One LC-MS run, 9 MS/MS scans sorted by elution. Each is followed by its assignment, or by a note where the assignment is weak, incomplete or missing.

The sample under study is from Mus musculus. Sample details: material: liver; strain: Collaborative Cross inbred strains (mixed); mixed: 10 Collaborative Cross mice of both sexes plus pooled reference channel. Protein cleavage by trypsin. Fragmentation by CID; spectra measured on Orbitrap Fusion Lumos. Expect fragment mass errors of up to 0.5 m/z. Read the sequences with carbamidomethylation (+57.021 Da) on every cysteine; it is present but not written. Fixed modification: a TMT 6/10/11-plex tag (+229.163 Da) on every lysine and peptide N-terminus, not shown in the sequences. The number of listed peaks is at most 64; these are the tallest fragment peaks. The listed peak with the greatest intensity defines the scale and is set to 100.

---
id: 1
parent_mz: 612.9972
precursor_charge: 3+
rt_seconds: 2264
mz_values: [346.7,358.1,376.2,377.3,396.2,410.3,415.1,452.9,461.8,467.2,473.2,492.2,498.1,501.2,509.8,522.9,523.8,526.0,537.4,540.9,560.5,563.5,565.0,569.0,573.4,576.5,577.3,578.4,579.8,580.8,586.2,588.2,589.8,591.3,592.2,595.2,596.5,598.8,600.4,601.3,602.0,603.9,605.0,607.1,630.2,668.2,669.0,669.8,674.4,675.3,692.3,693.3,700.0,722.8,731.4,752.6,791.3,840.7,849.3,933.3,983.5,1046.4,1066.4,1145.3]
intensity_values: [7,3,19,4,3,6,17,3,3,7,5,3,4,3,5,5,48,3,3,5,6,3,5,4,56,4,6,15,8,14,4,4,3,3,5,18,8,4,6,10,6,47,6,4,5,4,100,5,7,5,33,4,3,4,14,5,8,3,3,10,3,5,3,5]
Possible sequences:
1) SEEMLNIVNN[+0.9840]SK - 80%
2) SEEMLNIVN[+0.9840]NSK - 20%
Same sequence; the site is what is uncertain.
Labelled peaks (best match): [(376.2, "y1"), (377.3, "y1 iso1"), (509.8, "y7(2+)"), (523.8, "b7(2+)"), (573.4, "b8(2+)"), (578.4, "y3"), (692.3, "y4"), (693.3, "y4 iso1"), (731.4, "b11(2+)"), (933.3, "b6"), (1046.4, "b7")]

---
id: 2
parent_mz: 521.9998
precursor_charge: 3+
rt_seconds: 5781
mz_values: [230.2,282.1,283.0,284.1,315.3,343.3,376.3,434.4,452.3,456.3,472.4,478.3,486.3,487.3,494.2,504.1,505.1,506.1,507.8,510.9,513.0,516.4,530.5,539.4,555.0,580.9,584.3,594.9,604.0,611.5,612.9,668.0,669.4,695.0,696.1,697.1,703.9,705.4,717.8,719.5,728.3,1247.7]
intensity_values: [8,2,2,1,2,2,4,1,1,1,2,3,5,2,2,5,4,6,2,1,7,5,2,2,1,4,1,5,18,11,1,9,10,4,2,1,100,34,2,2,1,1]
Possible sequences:
1) IIQLLVQEK with a sodium ion in place of a proton (+21.982 Da) (unlocalised) - 30%
2) IIQLLVEQK, carrying a sodium ion in place of a proton (+21.982 Da) at an undetermined site - 10%
The peaks leave doubt about the order of one residue pair.
Labelled peaks (best match): [(343.3, "b1"), (376.3, "y1"), (516.4, "p-H2O(3+)"), (594.9, "b8(2+)"), (611.5, "y8(2+)"), (669.4, "a4")]

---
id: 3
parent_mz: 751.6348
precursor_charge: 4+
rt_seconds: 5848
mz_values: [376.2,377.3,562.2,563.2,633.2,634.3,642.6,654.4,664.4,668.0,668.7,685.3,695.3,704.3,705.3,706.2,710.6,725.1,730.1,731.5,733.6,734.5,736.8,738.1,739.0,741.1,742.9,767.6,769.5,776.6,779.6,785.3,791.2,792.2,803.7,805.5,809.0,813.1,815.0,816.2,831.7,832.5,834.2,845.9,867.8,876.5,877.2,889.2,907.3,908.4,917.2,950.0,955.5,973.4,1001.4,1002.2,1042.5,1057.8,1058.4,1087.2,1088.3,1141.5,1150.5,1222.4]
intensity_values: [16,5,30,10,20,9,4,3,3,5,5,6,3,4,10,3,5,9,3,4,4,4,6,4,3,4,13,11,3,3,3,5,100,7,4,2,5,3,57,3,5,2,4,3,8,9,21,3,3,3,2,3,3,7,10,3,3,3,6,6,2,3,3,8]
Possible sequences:
1) HQHVFDETTLNN[+0.9840]FMGLGQAAWK - 45%
2) HQHVFDETTLN[+0.9840]NFMGLGQAAWK - 45%
3) HQ[+0.9840]HVFDETTLNNFMGLGQAAWK - 10%
Same sequence; the site is what is uncertain.
Labelled peaks (best match): [(376.2, "y1"), (377.3, "y1 iso1"), (562.2, "y2"), (563.2, "y2 iso1"), (633.2, "y3"), (634.3, "y3 iso1"), (704.3, "y4"), (767.6, "b18(3+) or b11-H2O(2+)"), (791.2, "b19(3+)"), (815.0, "b20(3+)"), (907.3, "b13(2+)"), (1001.4, "b15(2+)"), (1042.5, "y8-NH3"), (1150.5, "b18(2+)")]

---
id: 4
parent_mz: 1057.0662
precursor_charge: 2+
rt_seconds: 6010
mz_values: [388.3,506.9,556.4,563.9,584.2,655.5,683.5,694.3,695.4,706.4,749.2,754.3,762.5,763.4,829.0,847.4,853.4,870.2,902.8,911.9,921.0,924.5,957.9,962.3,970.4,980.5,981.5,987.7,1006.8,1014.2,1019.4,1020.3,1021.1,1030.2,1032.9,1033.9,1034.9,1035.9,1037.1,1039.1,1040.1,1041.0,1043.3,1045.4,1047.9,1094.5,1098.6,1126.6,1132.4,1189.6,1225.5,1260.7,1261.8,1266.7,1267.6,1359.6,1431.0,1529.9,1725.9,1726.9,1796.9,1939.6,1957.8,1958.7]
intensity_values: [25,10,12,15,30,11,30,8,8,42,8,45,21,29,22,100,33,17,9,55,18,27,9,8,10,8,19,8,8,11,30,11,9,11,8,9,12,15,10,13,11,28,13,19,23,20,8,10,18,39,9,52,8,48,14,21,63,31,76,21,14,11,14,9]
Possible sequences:
1) SAPVVAVAGLGDSYQFFR - 99%
Labelled peaks: [(388.3, "b2"), (556.4, "a4"), (584.2, "b4"), (655.5, "a5"), (683.5, "b5"), (754.3, "b6"), (847.4, "y6"), (853.4, "b7"), (924.5, "b8"), (962.3, "y7"), (981.5, "b9"), (1019.4, "y8"), (1020.3, "y8 iso1"), (1047.9, "p-H2O(2+)"), (1094.5, "b10"), (1132.4, "y9"), (1189.6, "y10"), (1260.7, "y11"), (1261.8, "y11 iso1"), (1266.7, "b12"), (1267.6, "b12 iso1"), (1359.6, "y12"), (1431.0, "y13"), (1529.9, "y14"), (1725.9, "y16"), (1726.9, "y16 iso1"), (1796.9, "y17")]

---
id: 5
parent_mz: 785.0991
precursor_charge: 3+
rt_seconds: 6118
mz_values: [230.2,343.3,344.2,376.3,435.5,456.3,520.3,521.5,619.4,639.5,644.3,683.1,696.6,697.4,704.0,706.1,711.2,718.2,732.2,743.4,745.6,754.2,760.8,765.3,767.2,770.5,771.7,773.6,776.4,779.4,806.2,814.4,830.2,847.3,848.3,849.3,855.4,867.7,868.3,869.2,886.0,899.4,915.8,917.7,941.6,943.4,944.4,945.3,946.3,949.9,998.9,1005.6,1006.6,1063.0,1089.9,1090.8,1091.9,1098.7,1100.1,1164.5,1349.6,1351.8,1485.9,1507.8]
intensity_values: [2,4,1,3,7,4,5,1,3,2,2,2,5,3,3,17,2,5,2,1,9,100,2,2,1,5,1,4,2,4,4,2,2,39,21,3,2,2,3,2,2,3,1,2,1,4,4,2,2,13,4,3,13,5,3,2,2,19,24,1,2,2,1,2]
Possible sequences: none found

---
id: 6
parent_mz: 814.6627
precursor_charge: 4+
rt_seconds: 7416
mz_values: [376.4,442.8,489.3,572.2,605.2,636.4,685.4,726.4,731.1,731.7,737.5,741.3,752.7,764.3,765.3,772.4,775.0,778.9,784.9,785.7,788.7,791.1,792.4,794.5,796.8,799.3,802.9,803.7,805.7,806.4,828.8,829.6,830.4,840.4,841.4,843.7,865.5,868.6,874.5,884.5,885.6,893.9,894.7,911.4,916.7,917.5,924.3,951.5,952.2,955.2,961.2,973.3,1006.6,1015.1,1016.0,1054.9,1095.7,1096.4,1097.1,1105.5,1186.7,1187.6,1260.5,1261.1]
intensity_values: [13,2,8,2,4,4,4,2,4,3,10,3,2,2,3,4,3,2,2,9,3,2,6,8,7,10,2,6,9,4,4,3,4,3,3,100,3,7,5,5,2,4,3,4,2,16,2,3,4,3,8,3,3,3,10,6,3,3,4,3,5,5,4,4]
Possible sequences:
1) DVQLSGPGGSVQDGAPDLYTYFTM[+15.9949]LK plus a sodium ion in place of a proton (+21.982 Da), site not determined - 40%
Labelled peaks: [(376.4, "y1"), (489.3, "y2"), (572.2, "b3"), (636.4, "y3"), (685.4, "b4"), (737.5, "y4"), (772.4, "b5"), (799.3, "b15(2+)"), (884.5, "y5"), (885.6, "y5 iso1"), (951.5, "y14(2+)")]

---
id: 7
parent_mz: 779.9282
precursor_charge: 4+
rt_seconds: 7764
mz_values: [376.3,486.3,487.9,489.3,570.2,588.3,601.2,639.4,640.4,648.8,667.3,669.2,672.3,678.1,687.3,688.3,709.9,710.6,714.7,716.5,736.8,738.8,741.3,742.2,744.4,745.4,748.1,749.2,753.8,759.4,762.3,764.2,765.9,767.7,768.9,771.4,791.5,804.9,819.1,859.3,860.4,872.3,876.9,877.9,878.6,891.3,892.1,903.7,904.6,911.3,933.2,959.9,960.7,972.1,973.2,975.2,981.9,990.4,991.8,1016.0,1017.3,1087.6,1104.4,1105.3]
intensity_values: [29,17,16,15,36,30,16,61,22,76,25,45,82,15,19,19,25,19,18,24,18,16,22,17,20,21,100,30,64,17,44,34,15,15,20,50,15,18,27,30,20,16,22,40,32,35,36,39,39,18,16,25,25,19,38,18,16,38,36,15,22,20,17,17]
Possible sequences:
1) CVVVGN[+0.9840]GGILHGLELGHALNQFDVVIR - 90%
Labelled peaks: [(486.3, "y4"), (570.2, "b3-H2O"), (601.2, "y5"), (669.2, "b4-H2O or b11(2+)"), (687.3, "b4"), (741.3, "y13(2+)"), (744.4, "b5"), (748.1, "y6 or b20(3+)"), (753.8, "b13(2+)"), (859.3, "b6"), (860.4, "b6 iso1"), (877.9, "b23(3+)"), (891.3, "y16(2+)"), (903.7, "b16(2+)"), (972.1, "b17(2+)"), (973.2, "b8"), (990.4, "y8"), (1016.0, "y18(2+)")]

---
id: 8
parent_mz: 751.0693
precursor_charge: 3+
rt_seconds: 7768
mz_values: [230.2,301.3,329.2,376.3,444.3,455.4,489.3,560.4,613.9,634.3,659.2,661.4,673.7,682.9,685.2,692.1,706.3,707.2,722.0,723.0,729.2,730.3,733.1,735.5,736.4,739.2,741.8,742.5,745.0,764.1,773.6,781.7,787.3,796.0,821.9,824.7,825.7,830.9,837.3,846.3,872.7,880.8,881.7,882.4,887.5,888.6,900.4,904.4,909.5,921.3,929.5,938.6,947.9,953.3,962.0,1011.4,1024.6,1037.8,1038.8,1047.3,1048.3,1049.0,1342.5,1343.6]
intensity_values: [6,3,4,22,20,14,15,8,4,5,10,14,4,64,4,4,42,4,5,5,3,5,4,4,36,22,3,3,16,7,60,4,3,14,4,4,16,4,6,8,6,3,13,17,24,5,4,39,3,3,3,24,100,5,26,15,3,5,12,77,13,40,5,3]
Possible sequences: no reliable match

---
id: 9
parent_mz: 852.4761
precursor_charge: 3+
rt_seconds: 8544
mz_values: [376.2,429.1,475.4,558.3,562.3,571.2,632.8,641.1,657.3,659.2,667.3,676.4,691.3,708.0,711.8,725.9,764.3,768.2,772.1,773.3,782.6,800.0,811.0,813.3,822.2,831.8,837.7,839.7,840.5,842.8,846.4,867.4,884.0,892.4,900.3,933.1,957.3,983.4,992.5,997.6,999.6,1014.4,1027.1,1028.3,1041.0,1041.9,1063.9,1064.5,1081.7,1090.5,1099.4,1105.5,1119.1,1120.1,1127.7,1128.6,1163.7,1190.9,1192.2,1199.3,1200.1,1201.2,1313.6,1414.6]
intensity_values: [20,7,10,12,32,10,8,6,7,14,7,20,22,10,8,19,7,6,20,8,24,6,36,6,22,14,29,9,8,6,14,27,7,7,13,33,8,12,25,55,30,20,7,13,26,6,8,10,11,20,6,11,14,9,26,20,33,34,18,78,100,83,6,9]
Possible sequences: no reliable match